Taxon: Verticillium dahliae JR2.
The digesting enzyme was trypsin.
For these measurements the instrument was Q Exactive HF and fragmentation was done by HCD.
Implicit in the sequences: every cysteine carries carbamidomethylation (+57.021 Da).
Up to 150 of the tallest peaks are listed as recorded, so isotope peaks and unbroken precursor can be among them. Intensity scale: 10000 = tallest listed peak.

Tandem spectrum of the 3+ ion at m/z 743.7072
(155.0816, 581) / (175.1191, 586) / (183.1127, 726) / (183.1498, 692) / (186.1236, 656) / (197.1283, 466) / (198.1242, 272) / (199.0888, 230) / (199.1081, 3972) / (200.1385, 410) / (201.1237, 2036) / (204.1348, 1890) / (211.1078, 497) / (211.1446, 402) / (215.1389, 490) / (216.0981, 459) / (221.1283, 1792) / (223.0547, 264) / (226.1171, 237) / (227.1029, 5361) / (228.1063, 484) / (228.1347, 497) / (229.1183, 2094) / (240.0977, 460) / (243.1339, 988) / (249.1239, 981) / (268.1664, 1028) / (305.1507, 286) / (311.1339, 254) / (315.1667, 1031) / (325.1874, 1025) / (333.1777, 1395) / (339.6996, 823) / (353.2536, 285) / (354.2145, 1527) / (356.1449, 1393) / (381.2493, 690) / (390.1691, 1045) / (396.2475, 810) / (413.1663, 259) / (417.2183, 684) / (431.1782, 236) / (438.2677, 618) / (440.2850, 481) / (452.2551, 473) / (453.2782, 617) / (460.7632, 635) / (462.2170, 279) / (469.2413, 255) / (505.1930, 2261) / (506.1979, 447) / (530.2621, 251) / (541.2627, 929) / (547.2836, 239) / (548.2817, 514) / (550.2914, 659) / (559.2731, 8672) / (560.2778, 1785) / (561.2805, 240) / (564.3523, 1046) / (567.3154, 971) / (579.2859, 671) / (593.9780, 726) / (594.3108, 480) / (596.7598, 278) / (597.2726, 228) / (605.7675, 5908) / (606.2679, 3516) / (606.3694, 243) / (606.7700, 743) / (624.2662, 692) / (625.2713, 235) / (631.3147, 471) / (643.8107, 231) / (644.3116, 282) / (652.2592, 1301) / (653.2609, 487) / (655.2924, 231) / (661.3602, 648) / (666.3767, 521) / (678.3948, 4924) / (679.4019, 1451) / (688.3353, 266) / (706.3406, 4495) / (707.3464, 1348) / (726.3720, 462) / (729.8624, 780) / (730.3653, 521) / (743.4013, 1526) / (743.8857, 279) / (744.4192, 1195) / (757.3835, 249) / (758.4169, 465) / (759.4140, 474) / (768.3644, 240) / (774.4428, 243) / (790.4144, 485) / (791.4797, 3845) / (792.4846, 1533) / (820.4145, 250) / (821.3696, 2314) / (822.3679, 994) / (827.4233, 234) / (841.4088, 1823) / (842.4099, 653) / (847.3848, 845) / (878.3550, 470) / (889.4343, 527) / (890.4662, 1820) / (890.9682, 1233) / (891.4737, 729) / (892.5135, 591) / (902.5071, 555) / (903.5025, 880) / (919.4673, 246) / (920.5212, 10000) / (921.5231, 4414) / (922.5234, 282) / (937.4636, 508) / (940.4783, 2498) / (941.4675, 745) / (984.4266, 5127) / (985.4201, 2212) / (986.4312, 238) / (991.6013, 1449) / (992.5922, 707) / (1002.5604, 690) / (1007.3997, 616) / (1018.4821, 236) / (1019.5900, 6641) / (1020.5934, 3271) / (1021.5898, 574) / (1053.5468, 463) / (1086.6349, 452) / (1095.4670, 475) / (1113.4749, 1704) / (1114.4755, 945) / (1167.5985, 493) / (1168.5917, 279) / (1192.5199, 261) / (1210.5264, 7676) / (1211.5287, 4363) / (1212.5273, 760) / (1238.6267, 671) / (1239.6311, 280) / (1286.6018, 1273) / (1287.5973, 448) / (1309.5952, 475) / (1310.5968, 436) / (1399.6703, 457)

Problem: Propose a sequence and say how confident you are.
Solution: {"KGPAPLNLEVPEYDFPEEGK": "confident"}

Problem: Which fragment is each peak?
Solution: 204.13 y2+, 333.18 y3+, 462.22 y4+, 559.27 y5+, 706.34 y6+, 821.37 y7+, 984.43 y8+, 1113.47 y9+, 1210.53 y10+, 605.77 y10++, 1309.60 y11+, 186.12 b2+, 354.21 b4+, 564.35 b6+, 678.39 b7+, 339.70 b7++, 791.48 b8+, 396.25 b8++, 920.52 b9+, 460.76 b9++, 1019.59 b10+, 315.17 y3-H2O+, 541.26 y5-H2O+, 688.34 y6-H2O+, 1095.47 y9-H2O+, 1192.52 y10-H2O+, 596.76 y10-H2O++, 902.51 b9-H2O+, 903.50 b9-NH3+, 452.26 b9-NH3++, 1002.56 b10-NH3+, 991.60 a10+, 155.08 internal GP, 183.15 internal PL-CO, 197.13 internal VP, 199.11 internal PE-CO, 200.14 internal LN-CO, 201.12 internal EV-CO, 211.11 internal EV-H2O, 211.14 internal PL, 215.14 internal LE-CO, 226.12 internal GPA, 227.10 internal PE, 228.13 internal LN, 229.12 internal EV, 243.13 internal LE, 325.19 internal PLN, 356.14 internal PEE, 390.17 internal PEY, 413.17 internal PEEG, 505.19 internal PEYD, 567.32 internal PLNLE, 652.26 internal PEYDF, 228.11 internal PE 13C, 506.20 internal PEYD 13C, 560.28 y5+ 13C, 561.28 y5+ 13C2, 606.27 y10++ 13C, 606.77 y10++ 13C2, 653.26 internal PEYDF 13C, 679.40 b7+ 13C, 707.35 y6+ 13C, 792.48 b8+ 13C, 822.37 y7+ 13C, 921.52 b9+ 13C, 922.52 b9+ 13C2, 1020.59 b10+ 13C, 1021.59 b10+ 13C2, 1114.48 y9+ 13C, 1211.53 y10+ 13C, 1212.53 y10+ 13C2, 1310.60 y11+ 13C

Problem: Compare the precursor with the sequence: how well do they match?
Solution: The calculated value is m/z 743.7073, and the resulting error is -0.2 ppm.

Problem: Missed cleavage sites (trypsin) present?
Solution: Total missed: 1 (after K1).

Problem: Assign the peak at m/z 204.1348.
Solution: The annotation at m/z 204.1348 is y2+, which stands for the last 2 residues (GK), charge 1+.

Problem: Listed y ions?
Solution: y2, y3, y4, y5, y6, y7, y8, y9, y10 and y11.